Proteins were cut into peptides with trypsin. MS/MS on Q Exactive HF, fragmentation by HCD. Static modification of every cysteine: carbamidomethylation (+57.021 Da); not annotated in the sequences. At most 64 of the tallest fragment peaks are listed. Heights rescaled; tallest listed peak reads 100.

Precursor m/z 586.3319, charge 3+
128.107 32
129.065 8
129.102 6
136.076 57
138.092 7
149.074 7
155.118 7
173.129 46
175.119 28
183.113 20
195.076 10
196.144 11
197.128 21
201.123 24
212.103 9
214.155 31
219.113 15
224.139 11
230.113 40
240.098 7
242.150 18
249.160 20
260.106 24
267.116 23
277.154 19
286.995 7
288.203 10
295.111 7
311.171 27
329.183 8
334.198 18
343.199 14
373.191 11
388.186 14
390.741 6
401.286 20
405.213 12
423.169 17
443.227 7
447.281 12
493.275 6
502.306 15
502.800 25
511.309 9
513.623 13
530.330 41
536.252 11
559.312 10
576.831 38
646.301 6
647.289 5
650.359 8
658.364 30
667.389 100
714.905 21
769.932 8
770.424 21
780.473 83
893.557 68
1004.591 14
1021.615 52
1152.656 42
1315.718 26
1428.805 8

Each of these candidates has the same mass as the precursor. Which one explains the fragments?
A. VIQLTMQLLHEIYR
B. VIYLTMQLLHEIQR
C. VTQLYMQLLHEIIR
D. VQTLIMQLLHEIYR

(C)
The b and y ion matches total 1 for A, 1 for B, 20 for C and 6 for D.

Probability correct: 99%
Fragment annotation: 667.389 [y5] | 780.473 [y6] | 893.557 [y7] | 136.076 [imm(Y)] | 1021.615 [y8] | 173.129 [a2] | 1152.656 [y9] | 530.330 [y4] | 230.113 [int. TQ] | 576.831 [y9^2+] | 214.155 [int. QL-CO] | 658.364 [y10^2+] | 175.119 [y1] | 311.171 [b3-H2O] | 1315.718 [y10] | 502.800 [y8-NH3^2+] | 201.123 [b2] | 260.106 [int. MQ] | 267.116 [int. YM-CO] | 714.905 [y11^2+] | 770.424 [y12-NH3^2+] | 249.160 [int. LY-CO] | 183.113 [b2-H2O] | 401.286 [y3] | 277.154 [int. LY] | 334.198 [y5^2+] | 242.150 [int. QL] | 423.169 [int. YMQ] | 502.306 [y8-H2O^2+] | 343.199 [int. TQL] | 1004.591 [y8-NH3] | 447.281 [y7^2+] | 405.213 [int. QLY] | 536.252 [int. QLYM] | 373.191 [int. MQL] | 288.203 [y2] | 212.103 [int. TQ-H2O] | 511.309 [y8^2+] | 329.183 [b3] | 650.359 [y5-NH3] | 769.932 [y12-H2O^2+] | 1428.805 [y11] | 295.111 [int. YM] | 493.275 [int. LLHE] | 390.741 [y6^2+]